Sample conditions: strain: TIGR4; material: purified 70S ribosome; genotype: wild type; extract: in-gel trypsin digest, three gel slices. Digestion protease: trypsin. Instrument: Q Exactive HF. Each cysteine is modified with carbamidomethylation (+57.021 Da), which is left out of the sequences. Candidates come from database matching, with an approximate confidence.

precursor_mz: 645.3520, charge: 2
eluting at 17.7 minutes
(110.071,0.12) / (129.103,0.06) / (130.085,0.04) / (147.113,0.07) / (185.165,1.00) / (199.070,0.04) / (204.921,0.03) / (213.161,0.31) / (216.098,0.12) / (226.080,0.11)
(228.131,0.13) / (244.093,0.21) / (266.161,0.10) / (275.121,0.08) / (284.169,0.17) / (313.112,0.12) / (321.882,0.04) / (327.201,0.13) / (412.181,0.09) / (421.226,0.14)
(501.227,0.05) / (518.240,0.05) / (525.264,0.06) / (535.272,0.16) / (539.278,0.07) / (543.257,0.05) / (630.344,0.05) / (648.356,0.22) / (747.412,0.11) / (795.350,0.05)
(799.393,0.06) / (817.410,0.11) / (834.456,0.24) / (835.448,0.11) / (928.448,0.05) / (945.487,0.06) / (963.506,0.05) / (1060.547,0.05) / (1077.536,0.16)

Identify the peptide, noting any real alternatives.
1) VINESVINHHK, 0.99

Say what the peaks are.
110.071 H immonium; 129.103 y1-H2O; 130.085 y1-NH3; 147.113 y1; 185.165 a2; 213.161 b2; 216.098 internal-NE-CO; 226.080 internal-NE-H2O; 228.131 internal-IN; 244.093 internal-NE; 266.161 y2-H2O; 284.169 y2; 327.201 b3; 421.226 y3; 518.240 y4-NH3; 525.264 b5-H2O; 535.272 y4; 539.278 y9^2; 648.356 y5; 747.412 y6; 834.456 y7; 945.487 y8-H2O; 963.506 y8; 1077.536 y9

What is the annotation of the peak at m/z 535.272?
mz=535.272; ion=y4; description=the last 4 residues (NHHK), charge 1+

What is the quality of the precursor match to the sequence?
+0.5 ppm, based on a calculated m/z of 645.3517.

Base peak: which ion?
m/z 185.165 corresponds to a2, i.e. the first 2 residues (VI), charge 1+, minus CO.